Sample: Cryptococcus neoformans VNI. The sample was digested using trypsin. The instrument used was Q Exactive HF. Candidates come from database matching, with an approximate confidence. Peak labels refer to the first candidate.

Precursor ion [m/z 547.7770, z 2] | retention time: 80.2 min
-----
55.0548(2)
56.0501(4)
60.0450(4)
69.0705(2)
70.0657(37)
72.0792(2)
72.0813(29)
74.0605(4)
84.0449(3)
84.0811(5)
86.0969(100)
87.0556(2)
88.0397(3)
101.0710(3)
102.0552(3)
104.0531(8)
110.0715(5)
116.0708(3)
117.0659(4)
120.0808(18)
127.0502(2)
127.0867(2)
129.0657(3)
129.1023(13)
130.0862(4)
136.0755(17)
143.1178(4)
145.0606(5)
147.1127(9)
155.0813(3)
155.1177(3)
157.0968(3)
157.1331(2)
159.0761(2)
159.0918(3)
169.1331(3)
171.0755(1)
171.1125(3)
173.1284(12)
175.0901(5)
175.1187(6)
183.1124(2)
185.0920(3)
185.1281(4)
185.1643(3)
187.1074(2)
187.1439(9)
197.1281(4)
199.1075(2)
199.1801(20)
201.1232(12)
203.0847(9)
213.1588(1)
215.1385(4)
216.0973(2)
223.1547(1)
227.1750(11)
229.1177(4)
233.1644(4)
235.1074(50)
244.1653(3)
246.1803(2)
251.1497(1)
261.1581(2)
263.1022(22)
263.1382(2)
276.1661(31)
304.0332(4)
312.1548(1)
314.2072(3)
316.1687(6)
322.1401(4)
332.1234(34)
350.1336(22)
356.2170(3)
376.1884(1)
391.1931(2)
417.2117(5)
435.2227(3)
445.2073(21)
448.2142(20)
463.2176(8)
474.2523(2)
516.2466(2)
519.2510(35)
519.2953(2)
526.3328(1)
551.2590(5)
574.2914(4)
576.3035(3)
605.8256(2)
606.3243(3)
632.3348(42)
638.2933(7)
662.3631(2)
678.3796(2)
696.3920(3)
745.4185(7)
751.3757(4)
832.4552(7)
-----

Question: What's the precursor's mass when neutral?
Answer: Multiplying (m/z − 1.00728) by 2 gives a neutral mass of 1093.539 Da.

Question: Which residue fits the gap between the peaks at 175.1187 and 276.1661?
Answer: Taking the difference yields 101.0474, in agreement with threonine (T), residue mass 101.0477.

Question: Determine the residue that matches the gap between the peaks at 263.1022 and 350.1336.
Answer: For a gap of 87.0314, the match is serine (S), with residue mass 87.0320.

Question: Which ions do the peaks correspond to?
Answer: 175.1187 is y1 +R | 276.1661 is y2 +T | 391.1931 is y3 +D | 448.2142 is y4 +G | 519.2510 is y5 +A | 632.3348 is y6 +I | 745.4185 is y7 +I | 832.4552 is y8 +S | 263.1022 is b2 +DF | 350.1336 is b3 +S | 463.2176 is b4 +I | 576.3035 is b5 +I | 332.1234 is b3-H2O | 445.2073 is b4-H2O | 88.0397 is a1 | 235.1074 is a2 | 322.1401 is a3 | 435.2227 is a4 | 101.0710 is int(AG-CO) | 129.0657 is int(AG) | 157.1331 is int(IA-CO) | 173.1284 is int(SI-CO) | 183.1124 is int(SI-H2O) | 185.1281 is int(IA) | 199.1801 is int(II-CO) | 201.1232 is int(SI) | 227.1750 is int(II) | 314.2072 is int(SII) | 60.0450 is immonium S | 74.0605 is immonium T | 86.0969 is immonium L/I | 120.0808 is immonium F

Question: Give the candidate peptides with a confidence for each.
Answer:
1) DFSIIAGDTR: 99%

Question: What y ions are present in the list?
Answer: y1, y2, y3, y4, y5, y6, y7 and y8.

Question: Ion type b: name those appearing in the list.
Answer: b2, b3, b4 and b5.

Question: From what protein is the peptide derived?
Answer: Proteasome subunit beta (CNAG_05865, J9VU93), residues 41 to 50.